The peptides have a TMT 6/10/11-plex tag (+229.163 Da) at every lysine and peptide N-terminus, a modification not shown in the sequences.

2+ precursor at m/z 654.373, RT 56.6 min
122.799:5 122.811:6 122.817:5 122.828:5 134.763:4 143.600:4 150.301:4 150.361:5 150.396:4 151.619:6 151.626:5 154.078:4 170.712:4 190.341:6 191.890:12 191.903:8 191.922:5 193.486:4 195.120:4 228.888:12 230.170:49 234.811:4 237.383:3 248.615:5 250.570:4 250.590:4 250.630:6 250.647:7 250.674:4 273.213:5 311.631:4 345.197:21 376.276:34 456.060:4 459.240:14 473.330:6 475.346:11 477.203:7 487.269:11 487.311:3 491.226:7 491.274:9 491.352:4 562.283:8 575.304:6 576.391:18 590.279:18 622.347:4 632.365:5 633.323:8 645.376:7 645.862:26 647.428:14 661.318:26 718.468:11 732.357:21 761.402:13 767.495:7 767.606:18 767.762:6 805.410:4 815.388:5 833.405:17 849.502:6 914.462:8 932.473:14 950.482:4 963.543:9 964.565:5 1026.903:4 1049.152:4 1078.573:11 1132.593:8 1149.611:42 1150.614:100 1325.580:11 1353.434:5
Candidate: DNMAATVK [firm, 99%]
Protein match: Large ribosomal subunit protein uL2 (rplB, A0A2A5L381) | Residues: 72-79 | Stretches of unproven order: none
Interpreted peaks:
230.170 cleaved tag
345.197 b1
376.276 y1
459.240 b2
475.346 y2
562.283 a3
576.391 y3
590.279 b3
633.323 a4
645.376 p-H2O²⁺
645.862 p-NH3²⁺
647.428 y4
661.318 b4
718.468 y5
732.357 b5
805.410 a6
815.388 b6-H2O
833.405 b6
849.502 y6
914.462 b7-H2O
932.473 b7
963.543 y7

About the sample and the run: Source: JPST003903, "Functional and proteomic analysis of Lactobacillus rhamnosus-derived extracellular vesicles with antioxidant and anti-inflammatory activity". The analysed material came from Lacticaseibacillus rhamnosus. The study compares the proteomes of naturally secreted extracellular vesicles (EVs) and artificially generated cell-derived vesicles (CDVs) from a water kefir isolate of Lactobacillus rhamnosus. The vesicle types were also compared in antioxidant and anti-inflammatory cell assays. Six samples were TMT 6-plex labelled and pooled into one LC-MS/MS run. Sample conditions: strain: BS-Pro-8 (KCTC 15876BP); material: bacterial vesicles (extracellular vesicles and cell-derived vesicles, pooled); method: TMT 6-plex, nano-LC C18, Orbitrap Exploris 480; tmt channels: extracellular vesicles and cell-derived vesicles. The proteins underwent trypsin digestion. The peptide ions were fragmented by HCD.